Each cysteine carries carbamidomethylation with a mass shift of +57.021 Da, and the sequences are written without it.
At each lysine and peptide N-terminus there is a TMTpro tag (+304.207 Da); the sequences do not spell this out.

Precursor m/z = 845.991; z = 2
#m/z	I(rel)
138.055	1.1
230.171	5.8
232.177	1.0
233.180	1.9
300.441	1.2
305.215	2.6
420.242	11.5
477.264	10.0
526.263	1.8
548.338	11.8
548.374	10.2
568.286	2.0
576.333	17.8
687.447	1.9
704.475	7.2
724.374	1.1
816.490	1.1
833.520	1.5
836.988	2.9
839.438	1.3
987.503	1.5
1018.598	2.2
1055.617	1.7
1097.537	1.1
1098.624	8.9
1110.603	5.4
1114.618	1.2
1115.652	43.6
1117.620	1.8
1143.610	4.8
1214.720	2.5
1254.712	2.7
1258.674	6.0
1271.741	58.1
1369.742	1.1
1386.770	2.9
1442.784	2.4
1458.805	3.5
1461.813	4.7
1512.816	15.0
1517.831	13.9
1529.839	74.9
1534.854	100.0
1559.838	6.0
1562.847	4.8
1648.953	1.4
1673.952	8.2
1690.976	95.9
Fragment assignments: p 1690.976; y9 1271.741; y7 1115.652; b3 576.333; a3 548.338; b1 420.242; y2 548.374; b2 477.264; y7-NH3 1098.624; y3 704.475; b8 1143.610; p-H2O++ 836.988; y9-NH3 1254.712; cleaved tag 305.215; y8 1214.720; y6 1018.598; PGQER internal 568.286; y3-NH3 687.447; b7 987.503; y4 833.520; y4-NH3 816.490
Candidates, best first: {"DGVPGQERPK": "99%"}
Modifications: only the fixed ones
Chemical formula: C61[13C]14H125N17[15N]4O22
Calculated monoisotopic mass: 1689.9659 Da
Matched intensity: 53%
Cleavages seen: 7 of 9
Protein: Isoform 4 of Microtubule-associated protein 4 (MAP4, P27816-4)
Taxon: Homo sapiens
Residues the ladder does not order: G5-Q6, P9-K10

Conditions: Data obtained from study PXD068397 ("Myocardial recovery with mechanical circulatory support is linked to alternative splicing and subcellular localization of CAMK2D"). Organism(s): Homo sapiens. Protein digestion was performed with trypsin. Which instrument? Q Exactive HF-X. Multiply charged fragments may be listed at their singly charged m/z, since the data were charge-deconvoluted.